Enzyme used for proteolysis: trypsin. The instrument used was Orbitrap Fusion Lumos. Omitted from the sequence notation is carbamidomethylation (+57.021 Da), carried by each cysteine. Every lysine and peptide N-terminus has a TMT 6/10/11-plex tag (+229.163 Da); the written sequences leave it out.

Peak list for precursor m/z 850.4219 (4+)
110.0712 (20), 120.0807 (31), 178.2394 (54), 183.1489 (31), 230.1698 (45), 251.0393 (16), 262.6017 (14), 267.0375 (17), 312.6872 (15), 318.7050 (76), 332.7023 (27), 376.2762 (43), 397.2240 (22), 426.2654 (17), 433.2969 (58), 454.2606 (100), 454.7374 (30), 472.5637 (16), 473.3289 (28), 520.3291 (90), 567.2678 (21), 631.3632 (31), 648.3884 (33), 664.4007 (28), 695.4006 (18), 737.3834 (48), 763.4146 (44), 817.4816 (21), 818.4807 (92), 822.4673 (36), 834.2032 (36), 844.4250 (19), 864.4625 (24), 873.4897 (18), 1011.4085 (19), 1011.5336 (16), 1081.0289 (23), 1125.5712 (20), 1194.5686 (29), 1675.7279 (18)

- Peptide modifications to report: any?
  No modifications to list.

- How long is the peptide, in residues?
  It has 27 residues.

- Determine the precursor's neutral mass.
  3397.658 Da. Working: subtract the proton mass 1.00728 from the m/z, then multiply by 4.

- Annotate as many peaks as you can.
  b2 at 454.2606; y3 at 520.3291; y2 at 433.2969; cleaved tag at 230.1698; y5 at 763.4146; y1 at 376.2762; y4 at 648.3884; F immonium at 120.0807; y4-NH3 at 631.3632; b6²⁺ at 454.7374; b20²⁺ at 1194.5686; b4 at 664.4007; b4²⁺ at 332.7023; y6 at 864.4625; b5²⁺ at 397.2240; int PAFNH at 567.2678; H immonium at 110.0712; y8 at 1125.5712; a2 at 426.2654; y7 at 1011.5336

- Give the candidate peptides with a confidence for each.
  SHPIEDGGTDNPAFNHIELNFTDQSGK
Confidence: 99%

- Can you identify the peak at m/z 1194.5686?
  The peak at m/z 1194.5686 belongs to b20²⁺, i.e. the first 20 residues (SHPIEDGGTDNPAFNHIELN), charge 2+.

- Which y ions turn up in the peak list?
  y1, y2, y3, y4, y5, y6, y7 and y8.

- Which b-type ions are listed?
  b2, b4, b5, b6 and b20.